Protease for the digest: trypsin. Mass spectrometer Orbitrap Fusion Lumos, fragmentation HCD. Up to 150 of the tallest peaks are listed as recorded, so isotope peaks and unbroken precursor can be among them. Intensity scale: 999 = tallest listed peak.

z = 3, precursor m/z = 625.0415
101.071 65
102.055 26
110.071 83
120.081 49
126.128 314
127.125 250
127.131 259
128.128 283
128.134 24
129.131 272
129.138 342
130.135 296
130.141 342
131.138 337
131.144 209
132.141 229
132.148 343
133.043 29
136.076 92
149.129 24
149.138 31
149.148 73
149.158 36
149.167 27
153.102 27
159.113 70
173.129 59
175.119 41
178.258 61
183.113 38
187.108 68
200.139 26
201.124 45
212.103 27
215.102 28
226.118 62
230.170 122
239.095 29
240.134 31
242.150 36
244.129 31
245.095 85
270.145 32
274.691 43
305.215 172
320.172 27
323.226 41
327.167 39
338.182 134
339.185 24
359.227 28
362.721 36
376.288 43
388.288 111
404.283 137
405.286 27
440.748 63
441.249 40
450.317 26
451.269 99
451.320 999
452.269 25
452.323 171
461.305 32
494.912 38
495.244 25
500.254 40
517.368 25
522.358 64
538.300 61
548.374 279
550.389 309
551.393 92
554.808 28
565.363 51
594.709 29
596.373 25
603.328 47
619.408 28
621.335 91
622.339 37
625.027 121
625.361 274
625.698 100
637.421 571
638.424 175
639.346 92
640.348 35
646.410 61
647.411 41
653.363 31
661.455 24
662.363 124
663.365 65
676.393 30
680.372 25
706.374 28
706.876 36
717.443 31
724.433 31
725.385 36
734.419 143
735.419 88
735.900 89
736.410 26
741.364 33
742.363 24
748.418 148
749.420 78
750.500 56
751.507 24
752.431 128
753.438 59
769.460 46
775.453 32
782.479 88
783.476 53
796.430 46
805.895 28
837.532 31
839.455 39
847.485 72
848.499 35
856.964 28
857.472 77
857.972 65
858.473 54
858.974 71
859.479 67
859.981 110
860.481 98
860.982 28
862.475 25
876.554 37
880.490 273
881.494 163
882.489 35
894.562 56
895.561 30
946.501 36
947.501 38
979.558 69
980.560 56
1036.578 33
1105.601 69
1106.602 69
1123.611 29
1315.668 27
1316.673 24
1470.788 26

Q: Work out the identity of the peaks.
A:
y(1): 451.320
y(2): 550.389
y(3): 637.421
y(4): 750.500
y(5): 837.532
y(6): 894.562
b(2): 201.124
b(3): 338.182
b(4): 451.269
b(5): 538.300
b(6): 639.346
b(7): 752.431
b(8): 880.490
b(8)²⁺: 440.748
b(9): 979.558
b(10): 1036.578
b(11): 1123.611
b(13)²⁺: 662.363
y(3)-H2O: 619.408
y(6)-H2O: 876.554
b(2)-H2O: 183.113
b(6)-H2O: 621.335
b(7)-H2O: 734.419
b(8)-H2O: 862.475
b(11)-H2O: 1105.601
b(13)-H2O²⁺: 653.363
a(2): 173.129
a(7): 724.433
SV-CO internal: 159.113
SV internal: 187.108
VGS-H2O internal: 226.118
LQ internal: 242.150
VGS internal: 244.129
Imm-Q: 101.071
Imm-H: 110.071
whole tag: 305.215
reporter ion: 126.128
reporter ion: 127.125
reporter ion: 127.131
reporter ion: 128.128
reporter ion: 128.134
reporter ion: 129.131
reporter ion: 129.138
reporter ion: 130.135
reporter ion: 130.141
reporter ion: 131.138
reporter ion: 131.144
reporter ion: 132.141
reporter ion: 132.148
b(3)+i: 339.185
b(8)²⁺+i: 441.249
b(4)+i: 452.269
y(1)+i: 452.323
y(2)+i: 551.393
b(6)-H2O+i: 622.339
y(3)+i: 638.424
b(6)+i: 640.348
b(7)-H2O+i: 735.419
y(4)+i: 751.507
b(7)+i: 753.438
b(8)+i: 881.494
b(8)+2i: 882.489
y(6)+i: 895.561
b(9)+i: 980.560
b(11)-H2O+i: 1106.602

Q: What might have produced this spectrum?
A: VTHLSTLQVGSLSVK[TMTpro]
P(correct): 0.99
Runners-up: n/a

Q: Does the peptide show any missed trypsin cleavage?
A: No site was missed.

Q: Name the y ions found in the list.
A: y1, y2, y3, y4, y5 and y6.

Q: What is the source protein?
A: Hydroxyacylglutathione hydrolase, mitochondrial (Hagh, Q99KB8), residues 138 to 152.

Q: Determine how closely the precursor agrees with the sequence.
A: We calculate m/z 625.0408, so the error is +1.2 ppm.